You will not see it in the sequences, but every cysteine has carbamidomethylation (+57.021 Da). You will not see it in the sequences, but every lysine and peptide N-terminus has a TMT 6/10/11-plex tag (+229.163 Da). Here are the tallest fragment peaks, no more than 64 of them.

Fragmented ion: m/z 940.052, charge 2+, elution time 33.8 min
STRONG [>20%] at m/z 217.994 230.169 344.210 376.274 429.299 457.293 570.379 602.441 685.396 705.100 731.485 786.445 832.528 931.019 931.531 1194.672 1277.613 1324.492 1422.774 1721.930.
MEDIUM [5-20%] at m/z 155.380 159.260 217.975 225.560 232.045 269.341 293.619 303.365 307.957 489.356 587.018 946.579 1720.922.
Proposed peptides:
#1 NLLDTFNTELLK (almost certain, 99%)
Theoretical neutral mass: 1878.0868 Da
Matched intensity: 70%
Backbone bonds with an ion: 11 of 11
Assignments:
- 376.274: y1+
- 489.356: y2+
- 602.441: y3+
- 731.485: y4+
- 832.528: y5+
- 946.579: y6+
- 1194.672: y8+
- 1422.774: y10+
- 344.210: b1+
- 457.293: b2+
- 570.379: b3+
- 685.396: b4+
- 786.445: b5+
- 429.299: a2+
- 931.531: p-NH3++
- 230.169: tag ion

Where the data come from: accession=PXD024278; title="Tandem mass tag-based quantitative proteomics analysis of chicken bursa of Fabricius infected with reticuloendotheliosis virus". The specimen is from Gallus gallus. Digest: trypsin. MS instrument: Q Exactive Plus | fragmentation: HCD.